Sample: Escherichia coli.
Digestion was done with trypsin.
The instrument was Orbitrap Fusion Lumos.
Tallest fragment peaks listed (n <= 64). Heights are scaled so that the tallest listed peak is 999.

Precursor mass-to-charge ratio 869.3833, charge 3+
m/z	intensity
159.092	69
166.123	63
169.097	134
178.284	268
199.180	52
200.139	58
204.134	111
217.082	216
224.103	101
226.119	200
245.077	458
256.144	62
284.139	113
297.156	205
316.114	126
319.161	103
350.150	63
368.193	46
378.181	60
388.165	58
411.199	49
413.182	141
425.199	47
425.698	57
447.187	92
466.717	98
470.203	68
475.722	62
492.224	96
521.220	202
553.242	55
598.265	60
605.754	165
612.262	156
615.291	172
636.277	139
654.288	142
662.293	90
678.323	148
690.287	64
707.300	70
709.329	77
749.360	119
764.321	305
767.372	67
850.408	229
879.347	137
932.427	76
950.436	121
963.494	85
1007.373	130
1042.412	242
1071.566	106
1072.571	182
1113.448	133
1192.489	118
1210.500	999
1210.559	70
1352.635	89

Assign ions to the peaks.
- 204.134: y_2 +GK
- 319.161: y_3 +D
- 521.220: y_5 +SD
- 707.300: y_6 +W
- 764.321: y_7 +G
- 879.347: y_8 +D
- 1042.412: y_9 +Y
- 1113.448: y_10 +A
- 1210.500: y_11 +P
- 605.754: y_11^2
- 662.293: y_12^2 +I
- 245.077: b_2 +DE
- 316.114: b_3 +A
- 612.262: b_6 +PQA
- 1192.489: y_11-H2O
- 217.082: a_2
- 169.097: int. AP
- 226.119: int. PQ
- 256.144: int. PW-CO
- 284.139: int. PW
- 297.156: int. APQ
- 368.193: int. APQA
- 413.182: int. PWE
- 447.187: int. PAYD
- 470.203: int. PWEG
- 690.287: int. PAYDGW
- 709.329: int. PQAPWE
- 159.092: imm. W

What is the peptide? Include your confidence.
DEAPQAPWEGTTIPAYDGWSDDGK
P(correct): 99%
Other contenders: none

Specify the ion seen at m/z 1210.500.
m/z 1210.500 = y_11; the last 11 residues (PAYDGWSDDGK), charge 1+.

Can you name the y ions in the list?
y2, y3, y5, y6, y7, y8, y9, y10, y11 and y12.

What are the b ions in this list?
b2, b3 and b6.

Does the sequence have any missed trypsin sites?
No missed sites.